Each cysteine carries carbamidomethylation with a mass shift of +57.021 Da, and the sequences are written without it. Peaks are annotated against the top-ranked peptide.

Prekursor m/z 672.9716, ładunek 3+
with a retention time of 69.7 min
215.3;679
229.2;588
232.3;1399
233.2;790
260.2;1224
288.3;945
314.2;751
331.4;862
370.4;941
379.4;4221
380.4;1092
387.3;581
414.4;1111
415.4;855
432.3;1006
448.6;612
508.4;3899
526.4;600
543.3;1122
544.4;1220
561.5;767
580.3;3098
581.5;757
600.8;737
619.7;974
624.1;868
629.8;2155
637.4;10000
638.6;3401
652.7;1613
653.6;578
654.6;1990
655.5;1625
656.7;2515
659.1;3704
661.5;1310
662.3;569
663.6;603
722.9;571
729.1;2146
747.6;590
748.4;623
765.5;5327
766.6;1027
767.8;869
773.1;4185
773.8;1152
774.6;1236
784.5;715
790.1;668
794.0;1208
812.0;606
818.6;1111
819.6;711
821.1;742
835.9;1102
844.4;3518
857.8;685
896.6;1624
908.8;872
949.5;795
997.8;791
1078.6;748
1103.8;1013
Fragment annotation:
- 232.3: y2 +GR
- 379.4: y3 +F
- 508.4: y4 +E
- 637.4: y5 +E
- 765.5: y6 +K
- 896.6: y7 +M
- 997.8: y8 +T
- 729.1: y12²⁺
- 908.8: y15²⁺ +ETE
- 629.8: y16³⁺ +A
- 331.4: b3 +[+43.0058]-SAE
- 432.3: b4 +T
- 818.6: b7 +EKE
- 949.5: b8 +M
- 215.3: y2-NH3
- 747.6: y6-H2O
- 748.4: y6-NH3
- 784.5: y13-H2O²⁺
- 543.3: b5-H2O
- 380.4: y3 M+1
- 638.6: y5 M+1
- 766.6: y6 M+1
- 819.6: b7 M+1
Top candidate: [+43.0058]-SAETEKEMATMKEEFGR - fairly high
Mods: carbamylation on the N-terminus; Elemental formula: C82H133N23O32S2; Monoisotopic mass: 2015.8928 Da; Share of listed intensity explained: 48%; From protein: Myosin-7 (Myh7, Q91Z83); Protein's organism: Mus musculus; Order taken from the database: K6-E7, G16-R17

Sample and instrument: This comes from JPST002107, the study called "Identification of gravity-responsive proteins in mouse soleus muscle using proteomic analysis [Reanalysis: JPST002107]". Organism of origin: Mus musculus. Protease used: trypsin. Precursors were fragmented using CID; instrument: LTQ Orbitrap Elite. Fragment masses are of low resolution, good to about 0.5 m/z.